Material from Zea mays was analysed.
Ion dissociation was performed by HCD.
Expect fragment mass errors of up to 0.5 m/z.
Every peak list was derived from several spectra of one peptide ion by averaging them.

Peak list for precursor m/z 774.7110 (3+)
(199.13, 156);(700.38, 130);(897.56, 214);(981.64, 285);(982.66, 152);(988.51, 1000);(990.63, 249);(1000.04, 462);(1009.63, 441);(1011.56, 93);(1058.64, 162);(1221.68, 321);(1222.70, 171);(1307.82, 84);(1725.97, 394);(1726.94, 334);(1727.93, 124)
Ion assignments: y8 (988.51); b10 (1058.64); b11 (1221.68); b11 isotope (1222.70)
ID: PLDPPDRPVAYIPENTC[Carbamidomethyl]DPR, probability 0.60; or something else, probability 0.40